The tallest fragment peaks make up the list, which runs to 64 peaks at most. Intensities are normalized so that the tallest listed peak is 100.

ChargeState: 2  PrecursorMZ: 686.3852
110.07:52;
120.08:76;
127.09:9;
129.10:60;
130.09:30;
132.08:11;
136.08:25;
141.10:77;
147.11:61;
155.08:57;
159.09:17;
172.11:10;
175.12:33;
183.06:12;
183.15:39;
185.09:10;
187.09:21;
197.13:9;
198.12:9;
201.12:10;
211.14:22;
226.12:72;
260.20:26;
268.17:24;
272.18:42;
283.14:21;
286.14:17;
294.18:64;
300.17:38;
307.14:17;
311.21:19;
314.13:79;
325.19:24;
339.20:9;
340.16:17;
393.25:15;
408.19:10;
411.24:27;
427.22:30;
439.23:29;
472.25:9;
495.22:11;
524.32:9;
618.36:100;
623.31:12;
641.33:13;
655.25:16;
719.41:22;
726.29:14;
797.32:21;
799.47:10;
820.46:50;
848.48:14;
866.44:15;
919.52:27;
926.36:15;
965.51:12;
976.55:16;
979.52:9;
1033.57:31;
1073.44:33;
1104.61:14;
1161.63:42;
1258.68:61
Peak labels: imm F (120.08); y1-H2O (129.10); y1-NH3 (130.09); y1 (147.11); a2 (183.15); b2 (211.14); internal-PGA (226.12); b3 (268.17); internal-PGAG (283.14); y2 (294.18); a4 (311.21); internal-PGAV (325.19); b4 (339.20); internal-PGAGG (340.16); y3 (393.25); internal-PGAGGV (439.23); internal-PGAVF (472.25); y6 (618.36); y7 (719.41); y8 (820.46); y9 (919.52); y10 (976.55); b12 (979.52); y11 (1033.57); y12 (1104.61); y13 (1161.63); y14 (1258.68)
Peptide candidates:
1) LPGAGGVTTPGAVFK - 99%
Modified residues: none
Elemental formula: C63H102N16O18
Calculated mass: 1370.7558 Da
Precursor mass error: +0.0 ppm
Explained intensity: 53%
Cleavages seen: 12 of 14
Precursor neutral mass: 1370.756 Da

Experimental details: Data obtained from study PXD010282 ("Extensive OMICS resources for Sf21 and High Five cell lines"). The study's record names Spodoptera frugiperda and Trichoplusia ni. Conditions of this sample: strain: Sf21; material: cells; extract: tryptic peptides, high pH reversed-phase prefractionated; method: MaxQuant Andromeda peak list, HCD FTMS. Digest: trypsin. The peak lists were processed by MaxQuant, which moves fragments of known charge to their 1+ m/z.